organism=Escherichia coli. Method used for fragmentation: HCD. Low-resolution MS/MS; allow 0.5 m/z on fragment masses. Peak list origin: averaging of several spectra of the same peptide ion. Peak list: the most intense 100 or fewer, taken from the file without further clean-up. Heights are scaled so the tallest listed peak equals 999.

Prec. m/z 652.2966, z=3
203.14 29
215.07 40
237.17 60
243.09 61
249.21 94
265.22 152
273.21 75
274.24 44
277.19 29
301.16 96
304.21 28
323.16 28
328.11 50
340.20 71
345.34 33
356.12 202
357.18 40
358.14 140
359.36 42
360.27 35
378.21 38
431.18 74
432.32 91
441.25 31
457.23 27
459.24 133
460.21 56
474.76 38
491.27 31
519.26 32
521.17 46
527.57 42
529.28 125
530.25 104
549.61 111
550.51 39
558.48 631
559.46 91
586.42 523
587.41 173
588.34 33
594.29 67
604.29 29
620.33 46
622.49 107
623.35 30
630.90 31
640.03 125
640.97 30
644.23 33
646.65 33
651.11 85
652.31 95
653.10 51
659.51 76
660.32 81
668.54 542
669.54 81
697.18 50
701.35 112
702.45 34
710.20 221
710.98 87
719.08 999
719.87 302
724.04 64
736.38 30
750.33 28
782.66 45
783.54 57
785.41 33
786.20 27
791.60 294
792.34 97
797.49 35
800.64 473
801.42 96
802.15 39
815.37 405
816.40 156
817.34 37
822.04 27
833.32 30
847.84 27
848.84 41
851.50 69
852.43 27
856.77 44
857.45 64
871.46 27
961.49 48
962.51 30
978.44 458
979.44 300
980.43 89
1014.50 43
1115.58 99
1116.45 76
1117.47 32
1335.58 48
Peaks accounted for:
ion	m/z
y3 +AVR	345.34
y4 +S	432.32
y5 +P	529.28
y5++	265.22
y6 +G	586.42
y7 +D	701.35
y8 +N	815.37
y9 +Y	978.44
y10 +H	1115.58
y10++	558.48
y11++ +Y	640.03
y12 +G	1335.58
y12++	668.54
y13++ +T	719.08
y14++ +Y	800.64
b2 +Q[Gln->pyro-Glu]M	243.09
b3 +L	356.12
b4 +Y	519.26
b5 +T	620.33
a2	215.07
b3 M+1	357.18
y6 M+1	587.41
y7 M+1	702.45
y8 M+1	816.40
y9 M+1	979.44
y10 M+1	1116.45
Best hit: Q[Gln->pyro-Glu]MLYTGYHYNDGPSAVR (prob. 99%)
Modifications: cyclisation to pyroglutamate on Q1
Calculated mass: 1953.8679 Da
Cleavages seen: 13 of 16
Order not fixed by the main ion series: Q1-M2, A15-R17